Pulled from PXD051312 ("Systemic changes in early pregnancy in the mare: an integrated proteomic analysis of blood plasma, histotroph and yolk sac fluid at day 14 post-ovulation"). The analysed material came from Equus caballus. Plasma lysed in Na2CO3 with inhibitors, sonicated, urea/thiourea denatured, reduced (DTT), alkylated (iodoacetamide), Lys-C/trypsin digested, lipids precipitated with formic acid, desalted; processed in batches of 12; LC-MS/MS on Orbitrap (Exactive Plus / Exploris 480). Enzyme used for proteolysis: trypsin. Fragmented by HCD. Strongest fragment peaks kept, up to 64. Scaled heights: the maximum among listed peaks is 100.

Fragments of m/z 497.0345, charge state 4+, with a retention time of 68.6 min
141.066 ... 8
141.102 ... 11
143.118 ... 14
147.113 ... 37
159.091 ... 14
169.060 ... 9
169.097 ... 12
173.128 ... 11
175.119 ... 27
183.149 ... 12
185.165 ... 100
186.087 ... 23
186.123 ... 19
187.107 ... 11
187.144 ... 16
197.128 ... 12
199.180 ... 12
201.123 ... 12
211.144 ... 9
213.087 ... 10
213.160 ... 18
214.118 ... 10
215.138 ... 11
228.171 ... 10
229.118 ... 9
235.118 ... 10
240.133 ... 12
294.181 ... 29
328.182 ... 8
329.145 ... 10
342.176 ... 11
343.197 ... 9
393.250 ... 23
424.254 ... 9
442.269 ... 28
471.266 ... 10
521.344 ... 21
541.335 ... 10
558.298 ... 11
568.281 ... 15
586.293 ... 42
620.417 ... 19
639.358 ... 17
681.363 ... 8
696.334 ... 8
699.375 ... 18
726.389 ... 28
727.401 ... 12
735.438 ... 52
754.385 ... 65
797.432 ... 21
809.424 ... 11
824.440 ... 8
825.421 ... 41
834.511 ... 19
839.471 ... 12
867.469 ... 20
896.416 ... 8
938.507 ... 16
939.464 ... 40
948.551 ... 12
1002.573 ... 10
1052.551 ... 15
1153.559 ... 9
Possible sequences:
1) VLDAVRGSPAANVDVKVFK, probability 99%
Modified residues: none
Formula: C89H149N25O26
Monoisotopic mass: 1984.1106 Da
Bond coverage: 9 of 18
Protein: Transthyretin (TTR, F6UL68)
Position in protein: 36-54
Precursor neutral mass: 1984.109 Da
Annotated peaks:
141.066 ... 8 (n/a)
141.102 ... 11 (n/a)
143.118 ... 14 (n/a)
147.113 ... 37 (y1)
159.091 ... 14 (n/a)
169.060 ... 9 (n/a)
169.097 ... 12 (n/a)
173.128 ... 11 (n/a)
175.119 ... 27 (n/a)
183.149 ... 12 (n/a)
185.165 ... 100 (a2)
186.087 ... 23 (n/a)
186.123 ... 19 (n/a)
187.107 ... 11 (n/a)
187.144 ... 16 (n/a)
197.128 ... 12 (y3(2+))
199.180 ... 12 (n/a)
201.123 ... 12 (n/a)
211.144 ... 9 (n/a)
213.087 ... 10 (n/a)
213.160 ... 18 (b2)
214.118 ... 10 (n/a)
215.138 ... 11 (n/a)
228.171 ... 10 (n/a)
229.118 ... 9 (n/a)
235.118 ... 10 (n/a)
240.133 ... 12 (internal PAA)
294.181 ... 29 (y2)
328.182 ... 8 (n/a)
329.145 ... 10 (internal NVD)
342.176 ... 11 (n/a)
343.197 ... 9 (internal DVK)
393.250 ... 23 (y3)
424.254 ... 9 (n/a)
442.269 ... 28 (internal VDVK)
471.266 ... 10 (n/a)
521.344 ... 21 (y4)
541.335 ... 10 (n/a)
558.298 ... 11 (n/a)
568.281 ... 15 (n/a)
586.293 ... 42 (n/a)
620.417 ... 19 (y5)
639.358 ... 17 (n/a)
681.363 ... 8 (n/a)
696.334 ... 8 (n/a)
699.375 ... 18 (n/a)
726.389 ... 28 (n/a)
727.401 ... 12 (n/a)
735.438 ... 52 (y6)
754.385 ... 65 (n/a)
797.432 ... 21 (n/a)
809.424 ... 11 (n/a)
824.440 ... 8 (n/a)
825.421 ... 41 (n/a)
834.511 ... 19 (y7)
839.471 ... 12 (n/a)
867.469 ... 20 (n/a)
896.416 ... 8 (n/a)
938.507 ... 16 (n/a)
939.464 ... 40 (n/a)
948.551 ... 12 (y8)
1002.573 ... 10 (n/a)
1052.551 ... 15 (n/a)
1153.559 ... 9 (n/a)